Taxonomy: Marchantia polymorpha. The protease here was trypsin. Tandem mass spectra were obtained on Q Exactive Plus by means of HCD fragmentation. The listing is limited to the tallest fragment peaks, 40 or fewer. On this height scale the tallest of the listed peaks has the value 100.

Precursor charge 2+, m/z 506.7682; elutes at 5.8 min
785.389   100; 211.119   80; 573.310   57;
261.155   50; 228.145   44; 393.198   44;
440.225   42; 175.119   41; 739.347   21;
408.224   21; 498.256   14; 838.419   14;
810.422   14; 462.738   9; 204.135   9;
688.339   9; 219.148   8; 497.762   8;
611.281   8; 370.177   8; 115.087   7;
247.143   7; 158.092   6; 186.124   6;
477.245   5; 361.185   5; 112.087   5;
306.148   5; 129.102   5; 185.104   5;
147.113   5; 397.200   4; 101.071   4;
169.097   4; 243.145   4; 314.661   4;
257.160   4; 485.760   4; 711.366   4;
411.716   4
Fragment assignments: 175.119 = y1, 573.310 = y5, 688.339 = y6, 785.389 = y7, 393.198 = y7^2, 228.145 = b2, 440.225 = b4, 306.148 = b6^2, 739.347 = b7, 370.177 = b7^2, 838.419 = b8, 158.092 = y1-17, 257.160 = y2-17, 462.738 = y8-17^2, 211.119 = b2-17, 810.422 = a8, 497.762 = precursor-18^2, 498.256 = precursor-17^2, 611.281 = int(PDGNQV), 101.071 = imm Q, 112.087 = imm R-17
Assignment: ARPDGNQVR, confident, 99%
Error: +0.8 ppm; Bond coverage: 6 of 8; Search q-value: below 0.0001